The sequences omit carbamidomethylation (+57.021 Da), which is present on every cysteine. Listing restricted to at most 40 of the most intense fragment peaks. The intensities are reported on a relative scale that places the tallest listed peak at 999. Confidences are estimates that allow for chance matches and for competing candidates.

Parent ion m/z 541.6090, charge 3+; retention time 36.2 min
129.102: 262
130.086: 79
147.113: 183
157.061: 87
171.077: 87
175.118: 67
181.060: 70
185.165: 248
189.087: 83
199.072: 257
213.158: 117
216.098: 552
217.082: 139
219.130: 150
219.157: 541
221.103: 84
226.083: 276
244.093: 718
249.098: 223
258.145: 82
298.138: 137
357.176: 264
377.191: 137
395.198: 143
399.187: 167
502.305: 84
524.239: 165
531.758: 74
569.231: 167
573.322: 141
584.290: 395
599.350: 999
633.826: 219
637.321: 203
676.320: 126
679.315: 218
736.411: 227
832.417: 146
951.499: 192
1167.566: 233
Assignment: NEIVSESQHPGGLQK (0.99)
Modified residues: none
Molecular formula: C68H111N21O25
Precursor error: -0.5 ppm
Explained intensity: 63%
Protein: Titin (sls, Q9I7U4)
Position in protein: 986-1000
Organism: Drosophila melanogaster
Stretches of unproven order: N1-E2, S5-E6, S7-Q8, P10-Q14
Peaks accounted for: 129.102 y1-18, 130.086 y1-17, 147.113 y1, 185.165 internal-IV-28, 189.087 internal-SE-28, 199.072 internal-SE-18, 213.158 internal-IV, 216.098 a2, 217.082 internal-SE, 226.083 b2-18, 244.093 b2, 258.145 y2-17, 357.176 b3, 584.290 y11^2, 599.350 y6, 633.826 y12^2, 736.411 y7, 951.499 y9, 1167.566 y11

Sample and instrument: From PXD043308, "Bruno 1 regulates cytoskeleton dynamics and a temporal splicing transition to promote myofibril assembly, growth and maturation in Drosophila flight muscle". Sample: Drosophila melanogaster. The study examines how the CELF family RNA-binding protein Bruno 1 (Bru1) controls myofibril assembly, growth and maturation and a developmental splicing transition in Drosophila indirect flight muscle. Whole-proteome label-free mass spectrometry compared control (w1118) and bru1 mutant (bru1M2) flight muscle at 72 h after puparium formation and in 1-day adults, with 4 biological replicates per genotype, alongside mRNA-Seq. The sample: material: flight muscle. The peptides result from digestion with trypsin. Instrument: Q Exactive HF (fragmentation by HCD).